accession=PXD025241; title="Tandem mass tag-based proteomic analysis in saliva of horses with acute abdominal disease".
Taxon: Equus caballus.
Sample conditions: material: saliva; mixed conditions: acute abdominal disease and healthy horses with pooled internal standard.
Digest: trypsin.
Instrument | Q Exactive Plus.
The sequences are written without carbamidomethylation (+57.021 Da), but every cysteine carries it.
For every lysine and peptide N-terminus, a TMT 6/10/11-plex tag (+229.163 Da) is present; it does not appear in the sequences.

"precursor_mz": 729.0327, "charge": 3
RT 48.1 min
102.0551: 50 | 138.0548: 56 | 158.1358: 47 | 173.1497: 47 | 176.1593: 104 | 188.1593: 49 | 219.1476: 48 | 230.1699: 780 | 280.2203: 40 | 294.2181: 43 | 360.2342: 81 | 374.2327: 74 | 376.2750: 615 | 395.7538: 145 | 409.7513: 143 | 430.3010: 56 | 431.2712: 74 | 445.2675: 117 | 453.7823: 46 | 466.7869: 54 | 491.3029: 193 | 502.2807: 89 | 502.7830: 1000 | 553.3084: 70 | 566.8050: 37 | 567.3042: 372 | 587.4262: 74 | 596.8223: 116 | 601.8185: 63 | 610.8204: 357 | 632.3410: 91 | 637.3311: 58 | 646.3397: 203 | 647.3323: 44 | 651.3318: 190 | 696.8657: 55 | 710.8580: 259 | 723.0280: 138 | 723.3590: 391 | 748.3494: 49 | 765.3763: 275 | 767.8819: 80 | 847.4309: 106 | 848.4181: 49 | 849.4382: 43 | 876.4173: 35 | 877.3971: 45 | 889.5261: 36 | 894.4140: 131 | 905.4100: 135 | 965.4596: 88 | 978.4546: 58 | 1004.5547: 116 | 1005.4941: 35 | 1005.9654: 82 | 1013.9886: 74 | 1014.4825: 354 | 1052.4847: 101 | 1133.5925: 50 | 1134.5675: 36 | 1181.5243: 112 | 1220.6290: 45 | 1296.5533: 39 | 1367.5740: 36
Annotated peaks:
y1 +K	376.2750
y2 +D	491.3029
y3 +C	651.3318
y4 +N	765.3763
y5 +E	894.4140
y6 +A	965.4596
y7 +S	1052.4847
y8 +E	1181.5243
y9 +D	1296.5533
b1 +K	587.4262
b1^2	294.2181
b2^2 +C	374.2327
b3^2 +A	409.7513
b4 +A	889.5261
b4^2	445.2675
b5 +D	1004.5547
b5^2	502.7830
b6 +E	1133.5925
b6^2	567.3042
b7 +S	1220.6290
b7^2	610.8204
b8^2 +A	646.3397
b9^2 +E	710.8580
b10^2 +N	767.8819
b12^2 +CD	905.4100
y4-17	748.3494
y5-18	876.4173
y5-17	877.3971
b7-18^2	601.8185
b8-18^2	637.3311
precursor-18^3	723.0280
precursor-17^3	723.3590
E immonium	102.0551
tag ion	230.1699
Peptide: KCAADESAENCDK (confidence 99%)
Modifications: only the fixed ones; Calculated monoisotopic mass: 2184.0760 Da; Precursor mass error: +0.1 ppm; Intensity explained: 74%; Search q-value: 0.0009; From protein: Albumin (ALB, P35747); Order not shown by the fragments: none